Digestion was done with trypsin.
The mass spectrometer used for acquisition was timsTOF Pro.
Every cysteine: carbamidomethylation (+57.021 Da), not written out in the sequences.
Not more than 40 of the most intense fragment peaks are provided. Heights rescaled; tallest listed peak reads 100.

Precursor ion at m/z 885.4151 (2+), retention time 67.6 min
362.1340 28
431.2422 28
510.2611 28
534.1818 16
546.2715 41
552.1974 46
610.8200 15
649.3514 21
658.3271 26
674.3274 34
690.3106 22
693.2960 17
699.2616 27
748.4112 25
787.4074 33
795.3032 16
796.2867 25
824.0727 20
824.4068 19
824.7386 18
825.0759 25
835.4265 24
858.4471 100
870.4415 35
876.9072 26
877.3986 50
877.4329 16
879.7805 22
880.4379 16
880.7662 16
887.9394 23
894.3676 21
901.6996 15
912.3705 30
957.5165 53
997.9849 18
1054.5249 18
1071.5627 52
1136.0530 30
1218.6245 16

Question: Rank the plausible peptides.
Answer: SDSFDFNVALQDHFK
Confidence in the match: high

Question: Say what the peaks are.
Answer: 431.2422 = y_3 | 546.2715 = y_4 | 674.3274 = y_5 | 787.4074 = y_6 | 858.4471 = y_7 | 957.5165 = y_8 | 1071.5627 = y_9 | 1218.6245 = y_10 | 552.1974 = b_5 | 699.2616 = b_6 | 912.3705 = b_8 | 1054.5249 = y_9-NH3 | 658.3271 = y_11-H2O++ | 534.1818 = b_5-H2O | 795.3032 = b_7-H2O | 796.2867 = b_7-NH3 | 894.3676 = b_8-H2O | 876.9072 = prec-NH3++